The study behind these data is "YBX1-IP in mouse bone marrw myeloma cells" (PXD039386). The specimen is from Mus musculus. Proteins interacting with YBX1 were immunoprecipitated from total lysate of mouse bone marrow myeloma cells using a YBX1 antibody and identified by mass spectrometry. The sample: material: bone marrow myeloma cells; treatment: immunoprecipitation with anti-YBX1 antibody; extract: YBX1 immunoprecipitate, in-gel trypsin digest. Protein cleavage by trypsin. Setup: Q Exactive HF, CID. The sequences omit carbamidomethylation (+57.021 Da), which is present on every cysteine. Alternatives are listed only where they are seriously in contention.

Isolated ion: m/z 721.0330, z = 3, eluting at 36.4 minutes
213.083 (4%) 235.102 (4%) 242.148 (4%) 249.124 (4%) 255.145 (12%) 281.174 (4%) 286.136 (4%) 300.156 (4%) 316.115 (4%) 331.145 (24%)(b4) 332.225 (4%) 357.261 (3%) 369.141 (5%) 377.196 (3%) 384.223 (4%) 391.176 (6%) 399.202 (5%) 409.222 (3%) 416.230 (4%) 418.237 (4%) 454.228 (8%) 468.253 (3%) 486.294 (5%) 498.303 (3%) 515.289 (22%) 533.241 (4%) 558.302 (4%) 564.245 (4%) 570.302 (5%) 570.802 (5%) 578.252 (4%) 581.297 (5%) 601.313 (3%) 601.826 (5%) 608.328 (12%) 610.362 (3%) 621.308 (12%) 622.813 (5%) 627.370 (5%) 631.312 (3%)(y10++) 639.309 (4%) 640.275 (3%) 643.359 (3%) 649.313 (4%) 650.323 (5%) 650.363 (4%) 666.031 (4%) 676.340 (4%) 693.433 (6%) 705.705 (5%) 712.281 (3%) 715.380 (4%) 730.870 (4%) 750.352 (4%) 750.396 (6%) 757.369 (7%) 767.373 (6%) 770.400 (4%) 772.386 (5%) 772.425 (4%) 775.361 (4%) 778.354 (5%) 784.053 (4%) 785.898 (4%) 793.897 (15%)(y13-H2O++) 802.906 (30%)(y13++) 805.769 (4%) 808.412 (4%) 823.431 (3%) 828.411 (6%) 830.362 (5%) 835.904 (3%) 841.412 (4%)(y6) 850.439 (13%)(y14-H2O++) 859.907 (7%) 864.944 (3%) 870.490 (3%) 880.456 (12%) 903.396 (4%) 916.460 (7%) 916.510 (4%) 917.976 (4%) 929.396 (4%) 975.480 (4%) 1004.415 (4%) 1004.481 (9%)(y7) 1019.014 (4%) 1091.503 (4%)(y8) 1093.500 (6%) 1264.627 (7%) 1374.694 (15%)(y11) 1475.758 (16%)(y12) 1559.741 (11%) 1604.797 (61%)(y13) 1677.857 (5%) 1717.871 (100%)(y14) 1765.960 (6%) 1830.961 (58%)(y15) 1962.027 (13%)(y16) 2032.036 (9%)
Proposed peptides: {"GAAMIIETLGLSYHLHCFK": "near certain, 99%"}
PTMs: only the fixed ones | Precursor error: -4.1 ppm | Bonds covered: 10 of 18 | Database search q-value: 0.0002 | Measured neutral mass: 2160.077 Da